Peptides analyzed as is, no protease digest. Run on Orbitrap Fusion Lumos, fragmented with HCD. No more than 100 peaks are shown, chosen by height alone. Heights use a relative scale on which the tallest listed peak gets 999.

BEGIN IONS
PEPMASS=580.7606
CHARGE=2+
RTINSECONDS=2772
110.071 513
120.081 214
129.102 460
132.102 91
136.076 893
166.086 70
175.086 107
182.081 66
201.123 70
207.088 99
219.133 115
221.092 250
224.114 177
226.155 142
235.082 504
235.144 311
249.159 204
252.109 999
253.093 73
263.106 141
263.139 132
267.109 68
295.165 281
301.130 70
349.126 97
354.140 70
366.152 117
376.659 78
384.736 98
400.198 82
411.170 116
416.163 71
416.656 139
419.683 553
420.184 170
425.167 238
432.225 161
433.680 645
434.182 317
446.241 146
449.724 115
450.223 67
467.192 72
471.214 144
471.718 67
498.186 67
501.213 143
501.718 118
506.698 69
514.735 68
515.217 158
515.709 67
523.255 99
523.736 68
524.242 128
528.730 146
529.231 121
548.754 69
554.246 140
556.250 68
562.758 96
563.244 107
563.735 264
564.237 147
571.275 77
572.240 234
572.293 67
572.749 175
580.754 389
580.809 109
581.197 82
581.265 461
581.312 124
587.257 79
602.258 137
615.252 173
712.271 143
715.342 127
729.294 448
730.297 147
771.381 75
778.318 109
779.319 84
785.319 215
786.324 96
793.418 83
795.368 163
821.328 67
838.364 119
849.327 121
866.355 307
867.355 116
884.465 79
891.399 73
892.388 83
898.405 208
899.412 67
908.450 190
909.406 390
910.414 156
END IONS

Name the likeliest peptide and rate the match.
NHNFTDHYL
ID confidence: almost certain

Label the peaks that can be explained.
b2 (252.109), imm(Y) (136.076), b7(2+) (433.680), imm(H) (110.071), b2-17 (235.082), b6 (729.294), y7 (909.406), b7(2+) iso1 (434.182), b7 (866.355), y2 (295.165), b7-17(2+) (425.167), p-17(2+) (572.240), imm(F) (120.081), a2 (224.114), y6 (795.368), y3 (432.225), b8(2+) (515.217), y7 iso1 (910.414), b6 iso1 (730.297), b6-17 (712.271), b7-17 (849.327), a7 (838.364), b3 (366.152), b7 iso1 (867.355), b3-17 (349.126), y1 (132.102), y7-17 (892.388), int(DH) (253.093), y7-18 (891.399), int(HY) (301.130), int(TDH) (354.140), b8-17(2+) (506.698), y8-18(2+) (514.735), y8(2+) (523.736)

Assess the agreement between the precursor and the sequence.
Compared with the calculated m/z (580.7596), the error amounts to +1.7 ppm.